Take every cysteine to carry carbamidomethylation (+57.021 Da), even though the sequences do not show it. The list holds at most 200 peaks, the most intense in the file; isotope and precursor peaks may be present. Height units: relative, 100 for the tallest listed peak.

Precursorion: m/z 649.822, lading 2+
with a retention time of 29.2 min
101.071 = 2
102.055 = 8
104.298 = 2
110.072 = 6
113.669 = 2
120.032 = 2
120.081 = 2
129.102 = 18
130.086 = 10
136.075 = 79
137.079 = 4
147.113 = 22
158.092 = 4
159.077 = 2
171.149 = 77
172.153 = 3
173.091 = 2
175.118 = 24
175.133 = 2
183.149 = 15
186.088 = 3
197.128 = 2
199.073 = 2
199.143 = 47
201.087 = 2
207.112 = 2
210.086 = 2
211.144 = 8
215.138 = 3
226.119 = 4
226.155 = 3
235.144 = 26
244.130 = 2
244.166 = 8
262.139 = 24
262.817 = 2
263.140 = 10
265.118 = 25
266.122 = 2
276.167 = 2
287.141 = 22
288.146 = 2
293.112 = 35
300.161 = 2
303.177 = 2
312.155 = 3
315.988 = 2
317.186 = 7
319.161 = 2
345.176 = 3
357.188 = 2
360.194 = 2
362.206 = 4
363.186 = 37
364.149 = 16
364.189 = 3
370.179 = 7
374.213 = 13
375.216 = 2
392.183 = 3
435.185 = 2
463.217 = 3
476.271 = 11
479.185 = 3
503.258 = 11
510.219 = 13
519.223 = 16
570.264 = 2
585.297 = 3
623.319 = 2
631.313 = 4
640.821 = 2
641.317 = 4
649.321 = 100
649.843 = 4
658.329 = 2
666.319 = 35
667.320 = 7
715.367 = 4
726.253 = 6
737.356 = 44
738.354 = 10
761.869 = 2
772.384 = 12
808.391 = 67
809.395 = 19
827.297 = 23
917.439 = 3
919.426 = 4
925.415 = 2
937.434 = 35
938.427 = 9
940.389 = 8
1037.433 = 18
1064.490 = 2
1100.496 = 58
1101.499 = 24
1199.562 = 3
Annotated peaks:
ion	m/z
y1	175.12
y2	303.18
y3	374.21
y4	503.26
y5	666.32
y6	737.36
y7	808.39
y8	937.43
y9	1100.50
y10	1199.56
b2	199.14
b3	362.21
y1-NH3	158.09
y3-NH3	357.19
y8-H2O	919.43
a2	171.15
prec-H2O 2+	640.82
internal EA-CO	173.09
internal EA	201.09
internal VY-CO	235.14
internal VY	263.14
internal YE-CO	265.12
internal YE	293.11
internal YEA	364.15
internal VYE	392.18
internal YEAA	435.19
internal VYEA	463.22
Imm-Q	101.07
Imm-E	102.06
Imm-Y	136.08
Imm-Y 13C	137.08
a2 13C	172.15
internal YE-CO 13C	266.12
y3 13C	375.22
prec-H2O 2+ 13C	641.32
y5 13C	667.32
y6 13C	738.35
y7 13C	809.40
y9 13C	1101.50
Peptide: VVYEAAYEAQR (99%)
Calculated mass: 1297.6303 Da
Bonds covered: 10 of 10
Protein: Xaa-Pro dipeptidase (TGGT1_233310, S7V314)
Species: Toxoplasma gondii
Stretches of unproven order: none

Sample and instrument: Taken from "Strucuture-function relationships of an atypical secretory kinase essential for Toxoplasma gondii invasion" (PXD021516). This sample is of Toxoplasma gondii GT1 origin. The proteins were cleaved with trypsin. Instrument: Q Exactive Plus.